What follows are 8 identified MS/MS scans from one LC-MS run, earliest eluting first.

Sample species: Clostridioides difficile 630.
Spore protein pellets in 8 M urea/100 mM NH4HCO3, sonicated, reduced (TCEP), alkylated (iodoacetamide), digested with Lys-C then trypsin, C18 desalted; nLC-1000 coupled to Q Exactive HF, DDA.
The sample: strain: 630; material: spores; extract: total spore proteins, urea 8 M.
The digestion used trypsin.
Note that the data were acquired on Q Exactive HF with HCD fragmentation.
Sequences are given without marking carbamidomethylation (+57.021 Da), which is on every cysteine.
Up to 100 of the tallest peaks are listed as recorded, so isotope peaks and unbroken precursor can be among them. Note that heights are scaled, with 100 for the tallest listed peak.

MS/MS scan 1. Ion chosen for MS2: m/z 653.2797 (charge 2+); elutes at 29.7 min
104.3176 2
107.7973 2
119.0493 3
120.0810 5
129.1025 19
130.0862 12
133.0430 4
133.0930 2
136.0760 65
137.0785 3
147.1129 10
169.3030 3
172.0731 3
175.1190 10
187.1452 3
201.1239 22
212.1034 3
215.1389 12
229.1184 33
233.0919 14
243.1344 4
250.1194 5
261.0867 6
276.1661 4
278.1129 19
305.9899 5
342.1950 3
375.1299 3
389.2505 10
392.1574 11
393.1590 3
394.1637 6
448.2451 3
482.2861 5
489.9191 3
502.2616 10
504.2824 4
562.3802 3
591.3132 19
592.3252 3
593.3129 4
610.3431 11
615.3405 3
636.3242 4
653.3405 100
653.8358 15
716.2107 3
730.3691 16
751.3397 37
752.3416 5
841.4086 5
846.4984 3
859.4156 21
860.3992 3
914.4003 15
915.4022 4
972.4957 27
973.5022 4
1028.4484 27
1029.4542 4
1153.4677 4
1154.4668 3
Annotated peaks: 175.1190 is y1; 276.1661 is y2; 389.2505 is y3; 504.2824 is y4; 591.3132 is y5; 751.3397 is y6; 914.4003 is y7; 1028.4484 is y8; 278.1129 is b2; 392.1574 is b3; 261.0867 is b2-NH3; 375.1299 is b3-NH3; 250.1194 is a2; 187.1452 is int IT-CO; 201.1239 is int DI-CO; 215.1389 is int IT; 229.1184 is int DI; 133.0430 is imm(C(cam)); 136.0760 is imm(Y); 137.0785 is imm(Y) isotope; 393.1590 is b3 isotope; 752.3416 is y6 isotope; 915.4022 is y7 isotope; 1029.4542 is y8 isotope
What it could be:
* YNNYCSDITR: 99%
Calculated monoisotopic mass: 1304.5456 Da
Explained intensity: 49%
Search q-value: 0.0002

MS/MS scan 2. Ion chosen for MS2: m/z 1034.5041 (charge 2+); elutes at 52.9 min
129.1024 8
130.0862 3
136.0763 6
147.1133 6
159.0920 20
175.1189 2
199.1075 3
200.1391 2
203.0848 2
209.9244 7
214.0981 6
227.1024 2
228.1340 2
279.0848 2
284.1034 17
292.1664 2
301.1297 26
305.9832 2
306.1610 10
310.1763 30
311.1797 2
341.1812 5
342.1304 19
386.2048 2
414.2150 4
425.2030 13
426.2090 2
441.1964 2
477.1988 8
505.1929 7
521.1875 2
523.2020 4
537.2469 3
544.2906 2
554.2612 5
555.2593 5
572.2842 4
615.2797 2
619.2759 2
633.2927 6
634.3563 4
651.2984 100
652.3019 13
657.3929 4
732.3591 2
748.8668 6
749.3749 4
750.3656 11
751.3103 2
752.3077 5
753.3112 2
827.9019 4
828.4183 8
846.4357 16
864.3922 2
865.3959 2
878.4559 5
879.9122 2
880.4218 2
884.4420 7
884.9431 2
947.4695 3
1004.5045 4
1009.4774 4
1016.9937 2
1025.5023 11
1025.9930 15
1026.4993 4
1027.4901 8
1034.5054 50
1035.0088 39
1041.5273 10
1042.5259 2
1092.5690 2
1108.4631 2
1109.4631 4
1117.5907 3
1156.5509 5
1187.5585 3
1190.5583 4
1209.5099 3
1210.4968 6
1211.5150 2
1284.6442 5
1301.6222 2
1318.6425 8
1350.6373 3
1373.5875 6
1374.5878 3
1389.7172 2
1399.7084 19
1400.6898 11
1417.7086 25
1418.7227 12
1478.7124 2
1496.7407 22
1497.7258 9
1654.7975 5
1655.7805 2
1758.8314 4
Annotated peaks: 147.1133 is y1; 310.1763 is y2; 425.2030 is y3; 651.2984 is y5; 750.3656 is y6; 878.4559 is y7; 1041.5273 is y8; 1156.5509 is y9; 1284.6442 is y10; 1496.7407 is y12; 748.8668 is y12++; 1654.7975 is y14; 827.9019 is y14++; 884.4420 is y15++; 301.1297 is b2; 414.2150 is b3; 572.2842 is b5; 1027.4901 is b9; 1190.5583 is b10; 1318.6425 is b11; 1417.7086 is b12; 1758.8314 is b15; 879.9122 is b15++; 129.1024 is y1-H2O; 130.0862 is y1-NH3; 292.1664 is y2-H2O; 633.2927 is y5-H2O; 732.3591 is y6-H2O; 1478.7124 is y12-H2O; 284.1034 is b2-NH3; 1009.4774 is b9-H2O; 1301.6222 is b11-NH3; 1399.7084 is b12-H2O; 1400.6898 is b12-NH3; 1497.7258 is b13-NH3; 544.2906 is a5; 1389.7172 is a12; 1025.5023 is precursor-H2O++; 1034.5054 is precursor++; 199.1075 is int TP; 200.1391 is int NL-CO; 227.1024 is int PE; 228.1340 is int NL; 341.1812 is int PDK; 342.1304 is int PED; 386.2048 is int NLGT; 441.1964 is int VPED; 505.1929 is int PEDY; 619.2759 is int PDKDY; 136.0763 is imm(Y); 159.0920 is imm(W); 311.1797 is y2 isotope; 426.2090 is y3 isotope; 652.3019 is y5 isotope; 749.3749 is y12++ isotope; 880.4218 is b15++ isotope; 884.9431 is y15++ isotope; 1035.0088 is precursor++ isotope; 1042.5259 is y8 isotope; 1418.7227 is b12 isotope
What it could be:
* WNLGTPDKDYKVPEDYK: 99%
Calculated monoisotopic mass: 2066.9949 Da
Explained intensity: 78%
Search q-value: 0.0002

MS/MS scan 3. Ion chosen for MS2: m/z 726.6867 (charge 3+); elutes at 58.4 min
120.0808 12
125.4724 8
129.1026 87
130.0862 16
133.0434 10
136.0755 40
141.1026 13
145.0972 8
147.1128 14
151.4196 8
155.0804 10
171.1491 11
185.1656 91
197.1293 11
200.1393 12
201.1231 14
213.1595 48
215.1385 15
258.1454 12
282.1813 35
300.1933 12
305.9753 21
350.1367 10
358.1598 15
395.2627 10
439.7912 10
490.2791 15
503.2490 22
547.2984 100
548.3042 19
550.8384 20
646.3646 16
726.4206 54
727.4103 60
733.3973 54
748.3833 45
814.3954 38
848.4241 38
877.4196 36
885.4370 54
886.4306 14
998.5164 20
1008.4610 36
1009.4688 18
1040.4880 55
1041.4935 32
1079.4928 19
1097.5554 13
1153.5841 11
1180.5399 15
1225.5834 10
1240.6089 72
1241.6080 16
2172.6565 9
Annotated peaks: 490.2791 is y4; 547.2984 is y5; 646.3646 is y6; 733.3973 is y7; 848.4241 is y8; 1008.4610 is y9; 1079.4928 is y10; 1180.5399 is y11; 814.3954 is b8; 885.4370 is b9; 998.5164 is b10; 1153.5841 is b12-NH3; 120.0808 is imm(F); 133.0434 is imm(C(cam)); 548.3042 is y5 isotope; 1009.4688 is y9 isotope
What it could be:
* KLEEAGADAITACDSVGPAFR: 99%
Calculated monoisotopic mass: 2177.0423 Da
Explained intensity: 32%
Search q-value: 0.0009

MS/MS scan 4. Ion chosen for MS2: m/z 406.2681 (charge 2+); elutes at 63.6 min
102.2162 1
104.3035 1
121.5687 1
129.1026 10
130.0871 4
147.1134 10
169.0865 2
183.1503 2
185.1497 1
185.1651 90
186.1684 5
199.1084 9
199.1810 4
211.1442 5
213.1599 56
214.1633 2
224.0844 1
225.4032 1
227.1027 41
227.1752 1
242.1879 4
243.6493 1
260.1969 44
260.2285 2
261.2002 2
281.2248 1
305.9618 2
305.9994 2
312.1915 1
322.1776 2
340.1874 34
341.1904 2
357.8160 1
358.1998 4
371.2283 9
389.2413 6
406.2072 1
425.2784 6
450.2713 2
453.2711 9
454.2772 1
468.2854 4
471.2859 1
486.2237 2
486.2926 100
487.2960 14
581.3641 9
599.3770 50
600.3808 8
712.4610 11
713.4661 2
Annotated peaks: 147.1134 is y1; 260.1969 is y2; 389.2413 is y3; 486.2926 is y4; 243.6493 is y4++; 599.3770 is y5; 712.4610 is y6; 213.1599 is b2; 129.1026 is y1-H2O; 130.0871 is y1-NH3; 242.1879 is y2-H2O; 371.2283 is y3-H2O; 468.2854 is y4-H2O; 581.3641 is y5-H2O; 185.1651 is a2; 183.1503 is int IP-CO; 199.1084 is int PE-CO; 199.1810 is int LI-CO; 211.1442 is int IP; 227.1027 is int PE; 227.1752 is int LI; 322.1776 is int IPE-H2O; 340.1874 is int IPE; 453.2711 is int LIPE; 186.1684 is a2 isotope; 214.1633 is b2 isotope; 261.2002 is y2 isotope; 341.1904 is int IPE isotope; 454.2772 is int LIPE isotope; 487.2960 is y4 isotope; 600.3808 is y5 isotope; 713.4661 is y6 isotope
What it could be:
* VLIPELK: 99%
Calculated monoisotopic mass: 810.5215 Da
Explained intensity: 94%
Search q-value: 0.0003

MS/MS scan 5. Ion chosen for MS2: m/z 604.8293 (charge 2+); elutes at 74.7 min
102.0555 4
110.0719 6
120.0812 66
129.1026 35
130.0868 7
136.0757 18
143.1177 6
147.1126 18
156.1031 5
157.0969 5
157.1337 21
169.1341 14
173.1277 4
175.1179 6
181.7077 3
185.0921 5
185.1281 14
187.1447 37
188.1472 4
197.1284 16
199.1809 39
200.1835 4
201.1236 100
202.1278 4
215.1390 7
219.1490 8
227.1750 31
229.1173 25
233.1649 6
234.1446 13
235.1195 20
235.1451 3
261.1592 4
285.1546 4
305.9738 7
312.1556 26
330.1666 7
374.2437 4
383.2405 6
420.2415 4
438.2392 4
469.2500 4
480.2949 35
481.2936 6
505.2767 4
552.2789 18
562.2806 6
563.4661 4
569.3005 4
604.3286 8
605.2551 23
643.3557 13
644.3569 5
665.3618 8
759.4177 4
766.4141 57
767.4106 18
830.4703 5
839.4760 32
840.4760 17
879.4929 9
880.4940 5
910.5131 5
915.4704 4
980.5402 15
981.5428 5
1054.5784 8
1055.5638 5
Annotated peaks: 147.1126 is y1; 234.1446 is y2; 438.2392 is y4; 552.2789 is y5; 665.3618 is y6; 766.4141 is y7; 879.4929 is y8; 980.5402 is y9; 229.1173 is b2; 330.1666 is b3; 129.1026 is y1-H2O; 130.0868 is y1-NH3; 312.1556 is b3-H2O; 201.1236 is a2; 187.1447 is int IT-CO; 197.1284 is int IT-H2O; 215.1390 is int IT; 285.1546 is int ING; 120.0812 is imm(F); 188.1472 is int IT-CO isotope; 202.1278 is a2 isotope; 767.4106 is y7 isotope; 880.4940 is y8 isotope; 981.5428 is y9 isotope
What it could be:
* DITITINGFSK: 99%
Calculated monoisotopic mass: 1207.6449 Da
Explained intensity: 53%
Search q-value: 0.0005

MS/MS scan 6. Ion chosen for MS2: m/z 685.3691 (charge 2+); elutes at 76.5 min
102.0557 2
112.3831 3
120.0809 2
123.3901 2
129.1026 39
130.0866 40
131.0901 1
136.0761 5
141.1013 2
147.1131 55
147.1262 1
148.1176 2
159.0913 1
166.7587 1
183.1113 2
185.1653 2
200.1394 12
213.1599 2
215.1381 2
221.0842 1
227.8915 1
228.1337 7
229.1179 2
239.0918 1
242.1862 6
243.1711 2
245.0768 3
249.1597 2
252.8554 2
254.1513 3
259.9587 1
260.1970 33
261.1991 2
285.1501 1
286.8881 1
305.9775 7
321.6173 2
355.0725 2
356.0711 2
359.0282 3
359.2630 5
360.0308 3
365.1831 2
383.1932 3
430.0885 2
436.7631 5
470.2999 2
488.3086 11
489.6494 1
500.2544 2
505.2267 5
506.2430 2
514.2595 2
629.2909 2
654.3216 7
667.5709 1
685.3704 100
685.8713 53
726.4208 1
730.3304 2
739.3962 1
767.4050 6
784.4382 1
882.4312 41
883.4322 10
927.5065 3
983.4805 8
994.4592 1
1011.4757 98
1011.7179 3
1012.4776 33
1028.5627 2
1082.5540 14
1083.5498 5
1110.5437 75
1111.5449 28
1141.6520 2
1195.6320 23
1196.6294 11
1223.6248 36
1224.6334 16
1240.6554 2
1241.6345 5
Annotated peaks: 147.1131 is y1; 260.1970 is y2; 359.2630 is y3; 488.3086 is y4; 436.7631 is y7++; 383.1932 is b4; 654.3216 is b6; 767.4050 is b7; 882.4312 is b8; 1011.4757 is b9; 506.2430 is b9++; 1110.5437 is b10; 1223.6248 is b11; 129.1026 is y1-H2O; 130.0866 is y1-NH3; 242.1862 is y2-H2O; 243.1711 is y2-NH3; 470.2999 is y4-H2O; 365.1831 is b4-H2O; 254.1513 is a3; 983.4805 is a9; 1082.5540 is a10; 1195.6320 is a11; 685.3704 is precursor++; 185.1653 is int VL-CO; 213.1599 is int VL; 215.1381 is int IT; 229.1179 is int ID; 245.0768 is int DE; 514.2595 is int RIDE; 102.0557 is imm(E); 131.0901 is y1-NH3 isotope; 148.1176 is y1 isotope; 261.1991 is y2 isotope; 685.8713 is precursor++ isotope; 883.4322 is b8 isotope; 1012.4776 is b9 isotope; 1083.5498 is a10 isotope; 1111.5449 is b10 isotope; 1196.6294 is a11 isotope; 1224.6334 is b11 isotope
What it could be:
* [Gln->pyro-Glu]-QGITDRIDEVLK: 99%
Calculated monoisotopic mass: 1368.7249 Da
Explained intensity: 88%
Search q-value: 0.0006

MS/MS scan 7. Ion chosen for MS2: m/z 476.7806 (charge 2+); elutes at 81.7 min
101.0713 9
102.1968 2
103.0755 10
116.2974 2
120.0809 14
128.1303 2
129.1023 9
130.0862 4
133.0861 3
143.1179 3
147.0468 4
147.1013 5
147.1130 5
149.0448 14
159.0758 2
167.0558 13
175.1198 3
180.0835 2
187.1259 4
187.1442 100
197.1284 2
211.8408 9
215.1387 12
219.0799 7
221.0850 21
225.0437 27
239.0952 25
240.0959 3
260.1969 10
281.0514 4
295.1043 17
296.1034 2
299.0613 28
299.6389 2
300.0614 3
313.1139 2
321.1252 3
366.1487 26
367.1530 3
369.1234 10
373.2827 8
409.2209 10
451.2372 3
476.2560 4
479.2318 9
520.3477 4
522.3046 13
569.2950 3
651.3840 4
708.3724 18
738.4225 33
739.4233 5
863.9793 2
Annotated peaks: 147.1130 is y1; 260.1969 is y2; 373.2827 is y3; 520.3477 is y4; 651.3840 is y5; 738.4225 is y6; 215.1387 is b2; 129.1023 is y1-H2O; 130.0862 is y1-NH3; 197.1284 is b2-H2O; 187.1442 is a2; 366.1487 is int SMF; 479.2318 is int LSMF; 120.0809 is imm(F); 367.1530 is int SMF isotope; 739.4233 is y6 isotope
What it could be:
* TLSMFLLK: 99%
Calculated monoisotopic mass: 951.5463 Da
Explained intensity: 45%
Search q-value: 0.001

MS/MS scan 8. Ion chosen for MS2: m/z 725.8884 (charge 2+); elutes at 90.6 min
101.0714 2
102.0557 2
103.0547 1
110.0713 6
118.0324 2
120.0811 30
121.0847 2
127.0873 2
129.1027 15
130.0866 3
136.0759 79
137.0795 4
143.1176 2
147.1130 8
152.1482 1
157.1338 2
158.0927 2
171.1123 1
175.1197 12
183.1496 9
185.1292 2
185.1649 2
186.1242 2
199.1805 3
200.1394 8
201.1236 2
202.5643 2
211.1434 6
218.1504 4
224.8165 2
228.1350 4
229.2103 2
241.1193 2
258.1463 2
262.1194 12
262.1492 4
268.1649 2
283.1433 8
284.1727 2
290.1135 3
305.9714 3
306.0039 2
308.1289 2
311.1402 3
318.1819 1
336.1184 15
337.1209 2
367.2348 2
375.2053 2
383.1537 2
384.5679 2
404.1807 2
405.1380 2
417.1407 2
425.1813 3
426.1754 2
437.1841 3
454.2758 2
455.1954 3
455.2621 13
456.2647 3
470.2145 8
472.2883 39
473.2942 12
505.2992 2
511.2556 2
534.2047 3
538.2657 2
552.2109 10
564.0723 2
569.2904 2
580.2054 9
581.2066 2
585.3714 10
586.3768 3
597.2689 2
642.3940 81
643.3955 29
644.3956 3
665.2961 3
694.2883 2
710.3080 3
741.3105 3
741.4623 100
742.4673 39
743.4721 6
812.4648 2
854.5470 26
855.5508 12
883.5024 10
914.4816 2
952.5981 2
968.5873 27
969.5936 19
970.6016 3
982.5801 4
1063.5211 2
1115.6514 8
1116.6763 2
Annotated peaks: 175.1197 is y1; 262.1492 is y2; 472.2883 is y4; 585.3714 is y5; 642.3940 is y6; 741.4623 is y7; 854.5470 is y8; 968.5873 is y9; 1115.6514 is y10; 336.1184 is b3; 710.3080 is b6; 158.0927 is y1-NH3; 454.2758 is y4-H2O; 455.2621 is y4-NH3; 580.2054 is b5-NH3; 143.1176 is int GL-CO; 171.1123 is int GL; 183.1496 is int LP-CO; 200.1394 is int NI-CO; 201.1236 is int IS; 211.1434 is int LP; 228.1350 is int NI; 262.1194 is int FN; 268.1649 is int GLP; 283.1433 is int YF-CO; 311.1402 is int YF; 367.2348 is int VGLP; 375.2053 is int FNI; 425.1813 is int YFN; 538.2657 is int YFNI; 120.0811 is imm(F); 136.0759 is imm(Y); 121.0847 is imm(F) isotope; 137.0795 is imm(Y) isotope; 337.1209 is b3 isotope; 456.2647 is y4-NH3 isotope; 473.2942 is y4 isotope; 581.2066 is b5-NH3 isotope; 586.3768 is y5 isotope; 643.3955 is y6 isotope; 644.3956 is y6 2nd isotope; 742.4673 is y7 isotope; 743.4721 is y7 2nd isotope; 855.5508 is y8 isotope; 969.5936 is y9 isotope; 970.6016 is y9 2nd isotope
What it could be:
* GDYFNIVGLPISR: 99%
Calculated monoisotopic mass: 1449.7616 Da
Explained intensity: 81%
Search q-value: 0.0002